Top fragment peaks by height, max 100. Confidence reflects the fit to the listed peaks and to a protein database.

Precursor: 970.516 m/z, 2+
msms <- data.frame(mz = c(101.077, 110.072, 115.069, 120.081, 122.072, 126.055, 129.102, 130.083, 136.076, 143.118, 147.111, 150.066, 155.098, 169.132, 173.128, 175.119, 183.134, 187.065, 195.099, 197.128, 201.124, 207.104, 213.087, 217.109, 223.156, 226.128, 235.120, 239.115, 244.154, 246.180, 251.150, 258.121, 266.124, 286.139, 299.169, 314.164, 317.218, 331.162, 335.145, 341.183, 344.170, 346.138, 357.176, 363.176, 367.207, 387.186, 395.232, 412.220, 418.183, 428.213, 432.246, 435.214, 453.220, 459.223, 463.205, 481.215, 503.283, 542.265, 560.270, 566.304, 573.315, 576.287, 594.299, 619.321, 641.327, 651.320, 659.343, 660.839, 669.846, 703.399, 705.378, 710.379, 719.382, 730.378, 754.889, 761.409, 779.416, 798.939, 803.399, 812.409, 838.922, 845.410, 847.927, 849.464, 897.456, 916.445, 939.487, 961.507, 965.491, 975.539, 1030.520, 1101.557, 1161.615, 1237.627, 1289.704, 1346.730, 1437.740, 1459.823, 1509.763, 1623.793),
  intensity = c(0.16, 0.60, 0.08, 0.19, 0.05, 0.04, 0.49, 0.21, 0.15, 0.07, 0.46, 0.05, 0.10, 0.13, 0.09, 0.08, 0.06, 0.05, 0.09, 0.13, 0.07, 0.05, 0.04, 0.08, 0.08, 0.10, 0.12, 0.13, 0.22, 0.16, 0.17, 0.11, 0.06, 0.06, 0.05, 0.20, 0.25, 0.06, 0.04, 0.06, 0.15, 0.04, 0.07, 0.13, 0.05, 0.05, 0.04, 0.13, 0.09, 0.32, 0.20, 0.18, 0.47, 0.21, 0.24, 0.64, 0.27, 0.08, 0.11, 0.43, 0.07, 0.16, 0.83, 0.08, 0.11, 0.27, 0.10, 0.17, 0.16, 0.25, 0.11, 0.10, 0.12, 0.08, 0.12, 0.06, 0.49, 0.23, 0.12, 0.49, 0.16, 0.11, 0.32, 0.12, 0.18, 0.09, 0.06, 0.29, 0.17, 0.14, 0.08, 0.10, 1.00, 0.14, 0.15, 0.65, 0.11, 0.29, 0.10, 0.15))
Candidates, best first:
1. GGQTHLGKPVFDTVADAVK (very high)
Monoisotopic mass: 1939.0163 Da
Intensity explained: 75%
Bond coverage: 14 of 18
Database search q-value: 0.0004
Source protein: Succinate--CoA ligase [ADP-forming] subunit alpha (sucD, A0A5T1CZ84)
Protein's organism: Campylobacter jejuni
Residues whose order the peaks leave open: G1-Q3, P9-V10, F11-D12
Peaks accounted for: 110.072 is imm H, 120.081 is imm F, 129.102 is y1-H2O, 147.111 is y1, 169.132 is PV-CO internal, 173.128 is TV-CO internal, 197.128 is PV internal, 201.124 is TV internal, 223.156 is HL-CO internal, 239.115 is TH internal, 246.180 is y2, 251.150 is HL internal, 286.139 is VAD internal, 317.218 is y3, 357.176 is VADA internal, 387.186 is DTVA internal, 432.246 is y4, 453.220 is a5, 459.223 is PVFD internal, 463.205 is b5-H2O, 481.215 is b5, 503.283 is y5, 560.270 is PVFDT internal, 566.304 is a6, 576.287 is b6-H2O, 594.299 is b6, 619.321 is b12++, 651.320 is b7, 659.343 is PVFDTV internal, 660.839 is b13-H2O++, 669.846 is b13++, 703.399 is y7, 710.379 is b14-H2O++, 719.382 is b14++, 754.889 is b15++, 761.409 is b8-H2O, 779.416 is b8, 798.939 is y15++, 803.399 is b16-H2O++, 812.409 is b16++, 838.922 is b17-H2O++, 847.927 is b17++, 849.464 is y16++, 897.456 is b18++, 961.507 is precursor-H2O++, 965.491 is y9, 975.539 is b10, 1161.615 is y11, 1237.627 is b12, 1289.704 is y12, 1346.730 is y13, 1437.740 is b14, 1459.823 is y14, 1623.793 is b16

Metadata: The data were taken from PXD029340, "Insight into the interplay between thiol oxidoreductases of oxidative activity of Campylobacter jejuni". The biological source of the sample is Campylobacter jejuni subsp. jejuni 81116. Sample conditions: strain: 81116; genome: CP000814; material: cells; extract: periplasmic proteins (osmotic shock, TCA precipitation); medium: BHI with 5% fetal bovine serum; time: 16-18 h; setting: microaerobic, 37 °C. Protease used: trypsin. Data acquired on Q Exactive.